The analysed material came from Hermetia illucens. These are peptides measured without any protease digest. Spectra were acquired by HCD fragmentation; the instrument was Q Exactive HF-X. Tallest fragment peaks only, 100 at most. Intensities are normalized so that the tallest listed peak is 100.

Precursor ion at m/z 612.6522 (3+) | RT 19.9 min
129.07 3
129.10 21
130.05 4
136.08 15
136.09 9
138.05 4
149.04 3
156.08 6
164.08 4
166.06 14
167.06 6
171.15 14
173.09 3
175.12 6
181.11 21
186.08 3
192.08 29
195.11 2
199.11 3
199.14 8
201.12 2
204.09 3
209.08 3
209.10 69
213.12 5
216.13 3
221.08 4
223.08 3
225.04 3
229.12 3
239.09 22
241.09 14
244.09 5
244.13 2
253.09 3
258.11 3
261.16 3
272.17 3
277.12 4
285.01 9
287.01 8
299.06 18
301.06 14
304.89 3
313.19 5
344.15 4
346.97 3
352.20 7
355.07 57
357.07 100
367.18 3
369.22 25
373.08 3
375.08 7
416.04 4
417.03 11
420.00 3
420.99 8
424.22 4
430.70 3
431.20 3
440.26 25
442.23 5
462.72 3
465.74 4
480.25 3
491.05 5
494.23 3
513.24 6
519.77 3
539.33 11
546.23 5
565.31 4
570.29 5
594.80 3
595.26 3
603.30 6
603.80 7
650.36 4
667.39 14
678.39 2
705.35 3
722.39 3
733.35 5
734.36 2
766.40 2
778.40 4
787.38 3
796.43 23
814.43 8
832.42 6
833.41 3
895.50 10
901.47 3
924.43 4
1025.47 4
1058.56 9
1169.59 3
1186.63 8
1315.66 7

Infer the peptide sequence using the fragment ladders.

Neutral mass 1834.935 Da (precursor m/z 612.6522, 3+).

From the C-terminus, the y series, with water plus one proton (19.018) as its origin:
y1 175.12: +156.10 = R
y2 272.17: +97.05 = P
y3 369.22: +97.05 = P
y4 440.26: +71.04 = A
y5 539.33: +99.07 = V
y6 667.39: +128.06 = Q
y7 796.43: +129.04 = E
y8 895.50: +99.07 = V
y9 1058.56: +163.06 = Y
y10 1186.63: +128.07 = Q
y11 1315.66: +129.03 = E
Taking the last y ion from MH+ leaves 520.28 = a gap that this step does not resolve

Partial sequence: [520.28]EQYVEQVAPPR.

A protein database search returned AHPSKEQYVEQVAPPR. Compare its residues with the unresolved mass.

AHPSK weighs 520.276, for the gap of 520.28.
Whole peptide: calculated 1834.933 Da, measured 1834.935.

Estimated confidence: very strong
Identified fragments: b2 at 209.10, y4 at 440.26, y3 at 369.22, y7 at 796.43, a2 at 181.11, imm. Y at 136.08, y6 at 667.39, y5 at 539.33, y8 at 895.50, y9 at 1058.56, y14++ at 814.43, y10 at 1186.63, y3-NH3 at 352.20, y11 at 1315.66, y1 at 175.12, int(PSKEQ) at 570.29, int(PSK) at 313.19, int(PSKEQY) at 733.35, int(PSKE) at 442.23, b8-NH3 at 924.43, y6-NH3 at 650.36, y12++ at 722.39, b8-NH3++ at 462.72, y2 at 272.17, y10-NH3 at 1169.59, b13++ at 734.36